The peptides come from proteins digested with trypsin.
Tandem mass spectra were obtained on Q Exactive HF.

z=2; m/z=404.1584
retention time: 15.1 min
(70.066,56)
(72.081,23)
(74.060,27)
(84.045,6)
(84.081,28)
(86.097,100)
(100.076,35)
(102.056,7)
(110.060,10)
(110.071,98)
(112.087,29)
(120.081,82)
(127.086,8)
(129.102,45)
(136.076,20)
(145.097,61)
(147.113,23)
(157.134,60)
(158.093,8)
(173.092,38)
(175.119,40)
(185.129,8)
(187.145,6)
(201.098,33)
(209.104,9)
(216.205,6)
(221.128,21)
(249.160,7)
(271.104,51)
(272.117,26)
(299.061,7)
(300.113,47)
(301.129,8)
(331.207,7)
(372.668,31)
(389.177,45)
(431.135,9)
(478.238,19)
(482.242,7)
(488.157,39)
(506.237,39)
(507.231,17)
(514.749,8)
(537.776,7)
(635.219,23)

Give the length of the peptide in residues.
7 residues long.

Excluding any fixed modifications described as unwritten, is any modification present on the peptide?
Reportable modification: yes; carbamidomethylation on C5.

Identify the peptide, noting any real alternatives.
ATFGC[+57.0215]HD
Confidence: high, 95%

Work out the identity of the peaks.
imm(H) (110.07), imm(F) (120.08), a_2 (145.10), y_2 (271.10), y_4 (488.16), b_2 (173.09), imm(T) (74.06), y_5 (635.22), y_3 (431.14)

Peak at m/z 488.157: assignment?
The annotation at m/z 488.157 is y_4, which stands for the last 4 residues (GCHD), charge 1+.

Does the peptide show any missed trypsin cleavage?
The peptide contains none.

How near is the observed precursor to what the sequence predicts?
The calculated m/z comes out at 404.1581, for an error of +0.6 ppm.

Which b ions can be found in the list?
b2.